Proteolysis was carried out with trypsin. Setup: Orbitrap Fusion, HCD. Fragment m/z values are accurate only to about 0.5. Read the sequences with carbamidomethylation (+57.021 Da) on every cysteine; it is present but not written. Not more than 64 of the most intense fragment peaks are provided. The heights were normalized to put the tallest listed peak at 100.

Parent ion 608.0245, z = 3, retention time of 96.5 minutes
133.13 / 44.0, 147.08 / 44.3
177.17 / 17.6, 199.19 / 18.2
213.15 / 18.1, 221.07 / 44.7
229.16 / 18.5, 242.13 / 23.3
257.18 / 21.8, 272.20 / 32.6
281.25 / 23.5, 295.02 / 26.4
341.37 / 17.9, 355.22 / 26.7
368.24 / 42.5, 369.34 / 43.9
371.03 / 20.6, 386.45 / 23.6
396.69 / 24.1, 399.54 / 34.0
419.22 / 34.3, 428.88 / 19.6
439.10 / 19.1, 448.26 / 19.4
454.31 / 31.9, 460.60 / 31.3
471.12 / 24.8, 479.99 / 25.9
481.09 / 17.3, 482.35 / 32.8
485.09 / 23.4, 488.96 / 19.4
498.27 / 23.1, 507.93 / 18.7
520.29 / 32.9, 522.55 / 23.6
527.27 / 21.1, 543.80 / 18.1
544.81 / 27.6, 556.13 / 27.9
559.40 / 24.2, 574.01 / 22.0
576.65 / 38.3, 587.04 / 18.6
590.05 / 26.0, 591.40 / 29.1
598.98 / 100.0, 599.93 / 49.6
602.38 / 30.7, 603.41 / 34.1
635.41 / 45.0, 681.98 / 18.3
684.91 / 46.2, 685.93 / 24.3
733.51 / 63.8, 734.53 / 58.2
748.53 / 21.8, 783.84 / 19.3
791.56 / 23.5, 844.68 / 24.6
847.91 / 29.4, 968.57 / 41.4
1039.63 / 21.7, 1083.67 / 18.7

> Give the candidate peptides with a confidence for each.
GAILVTDLAGYLHIIPR
Confidence in the match: confident

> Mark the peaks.
684.91 y12++
635.41 y5
968.57 y8
576.65 y10++
520.29 y9++
272.20 y2
454.31 b5
602.38 prec-H2O+++
847.91 y15++
355.22 b4
485.09 y8++
242.13 b3
498.27 y4
748.53 y6
1039.63 y9

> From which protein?
Malectin domain-containing protein (TK0001_1334, A0A2N9AKQ4), residues 443 to 459; the same sequence is also encoded elsewhere (other genes: 1).

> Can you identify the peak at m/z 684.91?
It is y12++ at m/z 684.91: the last 12 residues (TDLAGYLHIIPR), charge 2+.

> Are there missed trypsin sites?
The peptide contains none.

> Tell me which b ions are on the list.
b3, b4 and b5.